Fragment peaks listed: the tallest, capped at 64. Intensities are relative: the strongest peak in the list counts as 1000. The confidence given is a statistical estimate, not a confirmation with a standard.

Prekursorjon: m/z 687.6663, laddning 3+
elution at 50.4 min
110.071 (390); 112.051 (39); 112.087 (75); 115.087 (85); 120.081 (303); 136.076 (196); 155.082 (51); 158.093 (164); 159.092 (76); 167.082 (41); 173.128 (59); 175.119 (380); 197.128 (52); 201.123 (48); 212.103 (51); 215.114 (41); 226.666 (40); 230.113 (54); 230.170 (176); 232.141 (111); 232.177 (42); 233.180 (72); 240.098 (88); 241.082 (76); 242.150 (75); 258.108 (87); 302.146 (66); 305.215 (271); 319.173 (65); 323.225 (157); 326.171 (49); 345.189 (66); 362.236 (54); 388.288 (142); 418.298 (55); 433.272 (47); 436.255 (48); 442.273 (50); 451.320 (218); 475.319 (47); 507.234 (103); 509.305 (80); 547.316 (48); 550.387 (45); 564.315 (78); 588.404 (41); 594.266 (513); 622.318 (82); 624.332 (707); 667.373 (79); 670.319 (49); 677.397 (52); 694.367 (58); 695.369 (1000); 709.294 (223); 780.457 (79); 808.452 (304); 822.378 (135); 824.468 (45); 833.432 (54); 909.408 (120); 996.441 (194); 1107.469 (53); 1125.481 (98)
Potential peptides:
  [+304.2071]-GFDALQESSLDSGMSGR [almost certain]
Monoisotopic mass: 2059.9805 Da | Precursor error: -1.7 ppm | Share of listed intensity explained: 67% | Cleavages seen: 15 of 16 | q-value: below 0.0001 | Protein: E1A-binding protein p400 (EP400, Q96L91) | Protein's organism: Homo sapiens | Measured neutral mass: 2059.977 Da
Annotation:
- y1, 175.119
- y2, 232.141
- y3, 319.173
- y5, 507.234
- y6, 594.266
- y7, 709.294
- y8, 822.378
- y9, 909.408
- y10, 996.441
- y11, 1125.481
- b1, 362.236
- b2, 509.305
- b3, 624.332
- b4, 695.369
- b5, 808.452
- y1-NH3, 158.093
- y2-NH3, 215.114
- y3-NH3, 302.146
- y11-H2O, 1107.469
- a4, 667.373
- a5, 780.457
- internal SL-CO, 173.128
- internal SL, 201.123
- internal QE-CO, 230.113
- internal QE-H2O, 240.098
- internal LQ, 242.150
- internal QE, 258.108
- immonium R-NH3, 112.087
- immonium F, 120.081
- tag ion, 305.215

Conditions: Taxon: Homo sapiens. Recorded for this sample: strain: LNCaP; material: nuclear lysate. Protease used: trypsin. Peptides were fragmented with HCD and the spectra were recorded on Orbitrap Exploris 480.